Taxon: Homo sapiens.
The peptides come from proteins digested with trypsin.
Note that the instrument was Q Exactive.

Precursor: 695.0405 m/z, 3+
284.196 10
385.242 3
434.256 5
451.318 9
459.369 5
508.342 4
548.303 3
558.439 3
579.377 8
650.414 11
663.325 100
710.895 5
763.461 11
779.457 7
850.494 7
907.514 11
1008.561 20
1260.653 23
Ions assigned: b3+ 663.325 | y5+ 763.461 | y1+ 451.318 | y3+ 579.377 | y6+ 850.494 | b1+ 434.256 | y11++ 710.895 | y2+ 508.342 | b2+ 548.303
Match: [TMTpro]-ENDPSVMRSPSAGK[TMTpro]
Estimated probability: 99%
Competing matches: nothing close
Modifications: a TMTpro tag on the N-terminus and a TMTpro tag on K14; Elemental formula: C75[13C]14H149N21[15N]4O29S; Theoretical neutral mass: 2082.1025 Da; Precursor error: -1.3 ppm; Bond coverage: 8 of 13; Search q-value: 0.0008; Observed mass: 2082.100 Da; Residues whose order the peaks leave open: P4-R8, P10-S11